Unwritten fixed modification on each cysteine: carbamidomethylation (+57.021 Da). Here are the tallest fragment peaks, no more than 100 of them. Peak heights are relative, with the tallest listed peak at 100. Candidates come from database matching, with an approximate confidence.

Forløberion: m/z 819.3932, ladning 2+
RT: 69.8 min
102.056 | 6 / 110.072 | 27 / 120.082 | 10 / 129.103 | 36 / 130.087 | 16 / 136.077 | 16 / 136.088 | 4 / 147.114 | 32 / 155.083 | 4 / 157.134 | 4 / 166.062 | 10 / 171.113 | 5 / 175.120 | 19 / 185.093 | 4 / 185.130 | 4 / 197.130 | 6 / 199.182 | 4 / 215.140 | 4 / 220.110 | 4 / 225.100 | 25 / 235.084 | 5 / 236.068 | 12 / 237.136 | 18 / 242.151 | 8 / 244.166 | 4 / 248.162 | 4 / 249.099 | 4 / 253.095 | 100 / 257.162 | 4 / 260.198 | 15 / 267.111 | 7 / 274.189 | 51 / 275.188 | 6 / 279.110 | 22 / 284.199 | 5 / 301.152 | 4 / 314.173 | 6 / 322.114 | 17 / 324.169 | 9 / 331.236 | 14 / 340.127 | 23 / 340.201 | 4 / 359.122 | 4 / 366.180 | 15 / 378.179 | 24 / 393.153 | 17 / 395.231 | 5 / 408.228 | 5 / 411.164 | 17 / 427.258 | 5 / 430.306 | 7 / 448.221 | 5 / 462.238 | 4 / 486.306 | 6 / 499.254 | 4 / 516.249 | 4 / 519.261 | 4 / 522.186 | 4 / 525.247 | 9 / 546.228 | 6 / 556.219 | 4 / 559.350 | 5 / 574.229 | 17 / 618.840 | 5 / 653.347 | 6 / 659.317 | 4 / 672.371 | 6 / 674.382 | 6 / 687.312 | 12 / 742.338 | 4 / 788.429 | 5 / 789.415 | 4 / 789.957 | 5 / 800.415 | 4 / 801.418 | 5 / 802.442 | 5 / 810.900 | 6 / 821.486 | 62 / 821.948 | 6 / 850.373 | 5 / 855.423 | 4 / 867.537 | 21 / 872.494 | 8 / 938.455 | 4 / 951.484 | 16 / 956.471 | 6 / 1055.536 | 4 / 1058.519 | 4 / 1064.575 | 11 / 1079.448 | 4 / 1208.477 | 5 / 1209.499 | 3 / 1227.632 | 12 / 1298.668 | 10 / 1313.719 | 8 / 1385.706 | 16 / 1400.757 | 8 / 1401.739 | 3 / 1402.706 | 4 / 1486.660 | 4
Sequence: DHSAYIYNDEVALK
Match confidence: strong, 90%
Elemental formula: C73H108N18O25 | Monoisotopic mass: 1636.7733 Da | Explained intensity: 49% | Cleavages seen: 12 of 13 | Source protein: Signal recognition particle subunit SRP68 (CAALFM_C306970WA, Q5ADN7) | Position in protein: 293-306 | Taxon: Candida albicans
Ion assignments: 147.114 -> y1; 260.198 -> y2; 331.236 -> y3; 430.306 -> y4; 559.350 -> y5; 674.382 -> y6; 951.484 -> y8; 1064.575 -> y9; 1227.632 -> y10; 1298.668 -> y11; 1385.706 -> y12; 253.095 -> b2; 340.127 -> b3; 411.164 -> b4; 574.229 -> b5; 687.312 -> b6; 850.373 -> b7; 1079.448 -> b9; 129.103 -> y1-H2O; 130.087 -> y1-NH3; 235.084 -> b2-H2O; 322.114 -> b3-H2O; 393.153 -> b4-H2O; 556.219 -> b5-H2O; 225.100 -> a2; 659.317 -> a6; 157.134 -> AL-CO internal; 171.113 -> VA internal; 185.130 -> AL internal; 284.199 -> VAL internal; 359.122 -> NDE internal; 522.186 -> YNDE internal; 102.056 -> immonium E; 110.072 -> immonium H; 136.077 -> immonium Y

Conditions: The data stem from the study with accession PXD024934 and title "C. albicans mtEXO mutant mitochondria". The sample was sourced from Candida albicans. Recorded for this sample: material: isolated mitochondria; extract: FASP trypsin digest. Proteolytic enzyme: trypsin. Instrument: LTQ Orbitrap Elite; fragmentation: HCD.